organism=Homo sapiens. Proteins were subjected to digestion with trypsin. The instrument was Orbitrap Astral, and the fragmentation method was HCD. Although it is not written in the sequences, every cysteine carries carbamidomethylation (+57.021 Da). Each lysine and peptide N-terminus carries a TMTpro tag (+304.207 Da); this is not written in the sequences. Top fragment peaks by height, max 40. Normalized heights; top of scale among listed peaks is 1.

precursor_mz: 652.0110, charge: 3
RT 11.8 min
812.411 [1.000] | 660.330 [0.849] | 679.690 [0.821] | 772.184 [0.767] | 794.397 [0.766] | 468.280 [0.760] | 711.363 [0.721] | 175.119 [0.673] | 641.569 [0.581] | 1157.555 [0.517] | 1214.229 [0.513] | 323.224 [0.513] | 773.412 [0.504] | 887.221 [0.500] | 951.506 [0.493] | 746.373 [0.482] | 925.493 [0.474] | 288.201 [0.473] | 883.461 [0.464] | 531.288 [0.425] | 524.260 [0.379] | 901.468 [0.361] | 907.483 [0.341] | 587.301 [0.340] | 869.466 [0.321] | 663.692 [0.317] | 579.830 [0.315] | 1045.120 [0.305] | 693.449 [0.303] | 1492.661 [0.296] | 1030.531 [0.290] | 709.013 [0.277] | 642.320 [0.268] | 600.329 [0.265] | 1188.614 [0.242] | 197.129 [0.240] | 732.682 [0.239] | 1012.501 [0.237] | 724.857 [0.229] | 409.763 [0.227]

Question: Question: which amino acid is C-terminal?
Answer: Residue: arginine (R).

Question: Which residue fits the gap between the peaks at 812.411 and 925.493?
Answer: The separation is 113.082, consistent with leucine or isoleucine (L/I) at residue mass 113.084.

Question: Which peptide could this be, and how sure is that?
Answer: YQDTIQQLENELR (prob. 0.99)

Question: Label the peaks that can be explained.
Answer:
| m/z | ion |
|---|---|
| 175.119 | y1 |
| 288.201 | y2 |
| 468.280 | b1 |
| 531.288 | y4 |
| 642.320 | y5-H2O |
| 660.330 | y5 |
| 711.363 | b3 |
| 773.412 | y6 |
| 794.397 | b4-H2O |
| 812.411 | b4 |
| 883.461 | y7-H2O |
| 901.468 | y7 |
| 907.483 | b5-H2O |
| 925.493 | b5 |
| 1012.501 | y8-NH3 |

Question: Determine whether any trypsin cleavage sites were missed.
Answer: No.

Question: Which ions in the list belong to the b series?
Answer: b1, b3, b4 and b5.